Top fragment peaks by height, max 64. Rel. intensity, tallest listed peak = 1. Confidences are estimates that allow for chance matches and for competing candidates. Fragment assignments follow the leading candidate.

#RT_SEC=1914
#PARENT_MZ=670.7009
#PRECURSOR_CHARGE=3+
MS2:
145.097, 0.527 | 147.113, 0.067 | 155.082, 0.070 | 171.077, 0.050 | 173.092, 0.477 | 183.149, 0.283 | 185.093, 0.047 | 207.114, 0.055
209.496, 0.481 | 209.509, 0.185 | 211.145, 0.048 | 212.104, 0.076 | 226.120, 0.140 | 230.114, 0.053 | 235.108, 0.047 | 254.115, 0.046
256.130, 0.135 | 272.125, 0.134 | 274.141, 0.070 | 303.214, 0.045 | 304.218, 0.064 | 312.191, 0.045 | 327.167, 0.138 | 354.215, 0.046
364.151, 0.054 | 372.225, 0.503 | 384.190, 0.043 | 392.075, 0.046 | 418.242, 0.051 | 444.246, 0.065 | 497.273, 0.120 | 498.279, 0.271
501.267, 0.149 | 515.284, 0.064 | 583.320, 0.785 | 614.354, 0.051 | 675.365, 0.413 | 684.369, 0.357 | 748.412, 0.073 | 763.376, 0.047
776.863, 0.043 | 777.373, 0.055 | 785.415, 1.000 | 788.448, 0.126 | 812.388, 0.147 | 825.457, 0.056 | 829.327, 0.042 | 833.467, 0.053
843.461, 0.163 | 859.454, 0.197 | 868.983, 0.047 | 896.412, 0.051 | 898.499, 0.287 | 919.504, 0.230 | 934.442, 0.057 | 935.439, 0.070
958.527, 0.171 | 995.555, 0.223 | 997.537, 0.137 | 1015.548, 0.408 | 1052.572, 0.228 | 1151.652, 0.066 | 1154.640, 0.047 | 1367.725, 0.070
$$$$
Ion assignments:
| m/z | ion |
|---|---|
| 147.113 | y1 |
| 372.225 | y3 |
| 583.320 | y5 |
| 684.369 | y6 |
| 785.415 | y7 |
| 898.499 | y8 |
| 995.555 | y9 |
| 498.279 | y9++ |
| 1052.572 | y10 |
| 1151.652 | y11 |
| 1367.725 | y13 |
| 748.412 | y14++ |
| 833.467 | y16++ |
| 868.983 | y17++ |
| 919.504 | y18++ |
| 173.092 | b2 |
| 274.141 | b3 |
| 515.284 | b6 |
| 859.454 | b9 |
| 958.527 | b10 |
| 1015.548 | b11 |
| 354.215 | y3-H2O |
| 675.365 | y13-H2O++ |
| 155.082 | b2-H2O |
| 256.130 | b3-H2O |
| 327.167 | b4-H2O |
| 384.190 | b5-H2O |
| 497.273 | b6-H2O |
| 997.537 | b11-H2O |
| 145.097 | a2 |
| 183.149 | internal-PI-CO |
| 211.145 | internal-PI |
| 212.104 | internal-PN |
| 226.120 | internal-PQ |
| 230.114 | internal-TAG |
| 272.125 | internal-DVG |
| 312.191 | internal-PIT |
| 444.246 | internal-KTDV |
Best candidate: TATAGIKTDVGPITTPNPQK
ID confidence: 0.99
Calculated monoisotopic mass: 2009.0793 Da
Precursor error: +0.8 ppm
Intensity explained: 78%
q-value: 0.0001
Precursor neutral mass: 2009.081 Da

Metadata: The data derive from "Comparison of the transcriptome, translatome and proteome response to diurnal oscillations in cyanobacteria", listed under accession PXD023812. Organism: Synechocystis sp. PCC 6803 substr. GT-I. The digestion used trypsin. Acquisition details: instrument Q Exactive HF, fragmentation HCD.